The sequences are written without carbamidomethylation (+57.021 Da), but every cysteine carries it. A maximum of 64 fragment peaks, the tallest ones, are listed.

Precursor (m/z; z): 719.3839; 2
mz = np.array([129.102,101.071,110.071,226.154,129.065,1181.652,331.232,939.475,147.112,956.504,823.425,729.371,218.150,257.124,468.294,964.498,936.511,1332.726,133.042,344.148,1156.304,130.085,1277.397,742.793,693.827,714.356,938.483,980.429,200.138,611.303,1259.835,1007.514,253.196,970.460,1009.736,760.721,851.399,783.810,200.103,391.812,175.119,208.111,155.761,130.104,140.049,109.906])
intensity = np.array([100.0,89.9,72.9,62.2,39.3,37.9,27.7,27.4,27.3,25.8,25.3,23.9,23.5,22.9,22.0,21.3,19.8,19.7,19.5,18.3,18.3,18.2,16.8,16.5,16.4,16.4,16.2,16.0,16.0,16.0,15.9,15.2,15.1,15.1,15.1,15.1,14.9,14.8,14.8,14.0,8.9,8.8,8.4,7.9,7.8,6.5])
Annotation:
m/z 147.11: y1+ +K
m/z 218.15: y2+ +A
m/z 331.23: y3+ +L
m/z 468.29: y4+ +H
m/z 729.37: y6+ +TC
m/z 956.50: y8+ +QV
m/z 1181.65: y10+ +PK
m/z 129.07: b2+ +GA
m/z 257.12: b3+ +Q
m/z 970.46: b9+
m/z 129.10: y1-H2O+
m/z 130.09: y1-NH3+
m/z 200.14: y2-H2O+
m/z 611.30: y5-NH3+
m/z 938.48: y8-H2O+
m/z 939.48: y8-NH3+
m/z 101.07: a2+
m/z 200.10: internal AQ
m/z 226.15: internal PK
m/z 714.36: internal PKQVTC
m/z 110.07: imm H
m/z 133.04: imm C(cam)
m/z 130.10: y1-H2O+ M+1
Interpretation: GAQPKQVTCHLAK 99%
Precursor mass error: -1.8 ppm; Measured neutral mass: 1436.753 Da

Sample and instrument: Sample details: run type: standard. Note that fragmentation was by HCD. The peptides are synthetic standards.